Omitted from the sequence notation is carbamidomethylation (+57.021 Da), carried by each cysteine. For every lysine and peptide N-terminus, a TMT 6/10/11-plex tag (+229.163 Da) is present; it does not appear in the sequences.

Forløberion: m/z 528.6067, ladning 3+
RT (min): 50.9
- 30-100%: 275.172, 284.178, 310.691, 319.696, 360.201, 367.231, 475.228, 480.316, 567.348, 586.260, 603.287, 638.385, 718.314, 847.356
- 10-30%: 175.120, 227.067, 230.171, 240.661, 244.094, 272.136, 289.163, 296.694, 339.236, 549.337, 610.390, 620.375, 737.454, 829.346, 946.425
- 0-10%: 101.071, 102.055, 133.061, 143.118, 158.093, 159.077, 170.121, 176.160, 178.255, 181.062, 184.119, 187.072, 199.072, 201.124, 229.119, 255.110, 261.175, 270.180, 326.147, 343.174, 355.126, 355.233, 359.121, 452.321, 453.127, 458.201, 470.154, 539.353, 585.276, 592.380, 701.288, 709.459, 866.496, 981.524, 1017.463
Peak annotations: {"175.120": "y1", "289.163": "y2", "360.201": "y3", "475.228": "y4", "603.287": "y5", "718.314": "y6", "847.356": "y7", "946.425": "y8", "1017.463": "y9", "367.231": "b1", "184.119": "b1²⁺", "480.316": "b2", "240.661": "b2²⁺", "567.348": "b3", "284.178": "b3²⁺", "638.385": "b4", "319.696": "b4²⁺", "737.454": "b5", "866.496": "b6", "981.524": "b7", "158.093": "y1-NH3", "272.136": "y2-NH3", "343.174": "y3-NH3", "458.201": "y4-NH3", "585.276": "y5-H2O", "586.260": "y5-NH3", "701.288": "y6-NH3", "829.346": "y7-H2O", "549.337": "b3-H2O", "275.172": "b3-H2O²⁺", "620.375": "b4-H2O", "310.691": "b4-H2O²⁺", "339.236": "a1", "452.321": "a2", "539.353": "a3", "610.390": "a4", "709.459": "a5", "159.077": "internal SA", "187.072": "internal DA", "201.124": "internal LS", "229.119": "internal VE", "244.094": "internal DQ", "359.121": "internal DQD", "101.071": "Imm-Q", "102.055": "Imm-E", "230.171": "whole tag"}
First choice: HLSAVEDQDANR, secure
PTMs: only the fixed ones | Monoisotopic mass: 1582.7902 Da | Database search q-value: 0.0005 | Species: Desulfitobacterium hafniense | Measured neutral mass: 1582.798 Da | Residues the ladder does not order: none

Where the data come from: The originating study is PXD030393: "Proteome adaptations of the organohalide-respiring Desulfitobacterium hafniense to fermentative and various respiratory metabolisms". The origin of the sample is Desulfitobacterium hafniense DCB-2. Enzymatic digestion was performed using trypsin. Instrument: Orbitrap Fusion Lumos (fragmentation by HCD).